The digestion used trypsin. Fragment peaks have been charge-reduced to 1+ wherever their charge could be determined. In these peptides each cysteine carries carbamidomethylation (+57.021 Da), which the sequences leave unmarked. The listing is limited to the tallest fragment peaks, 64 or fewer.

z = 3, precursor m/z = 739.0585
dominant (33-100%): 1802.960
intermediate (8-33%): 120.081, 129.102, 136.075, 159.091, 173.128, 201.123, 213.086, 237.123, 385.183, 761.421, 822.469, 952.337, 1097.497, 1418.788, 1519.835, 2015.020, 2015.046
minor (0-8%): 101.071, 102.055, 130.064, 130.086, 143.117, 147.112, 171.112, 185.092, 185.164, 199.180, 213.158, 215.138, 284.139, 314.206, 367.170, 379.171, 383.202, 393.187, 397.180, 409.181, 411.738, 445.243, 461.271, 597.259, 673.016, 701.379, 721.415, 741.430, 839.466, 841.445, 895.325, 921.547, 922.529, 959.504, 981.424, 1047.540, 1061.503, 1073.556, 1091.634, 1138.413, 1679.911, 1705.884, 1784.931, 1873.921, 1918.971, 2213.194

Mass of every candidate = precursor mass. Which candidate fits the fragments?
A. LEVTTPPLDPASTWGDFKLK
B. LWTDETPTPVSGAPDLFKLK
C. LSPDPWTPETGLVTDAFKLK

Answer: C

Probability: 0.99
Labelled peaks:
  102.055 Imm-E
  120.081 Imm-F
  129.102 y1-H2O
  130.086 y1-NH3
  143.117 internal GL-CO
  147.112 y1
  159.091 Imm-W
  171.112 internal GL
  173.128 a2
  185.092 internal SP
  185.164 internal LV-CO
  201.123 b2
  213.086 internal PD
  213.158 internal LV
  284.139 internal PW
  314.206 internal LVT
  385.183 internal PWT
  411.738 y7++
  461.271 y8++
  701.379 y13-NH3++
  721.415 y6
  822.469 y7
  921.547 y8
  959.504 y17++
  1091.634 y10
  1418.788 y13
  1519.835 y14
  1705.884 y15
  1784.931 y16-H2O
  1802.960 y16
  2015.046 y18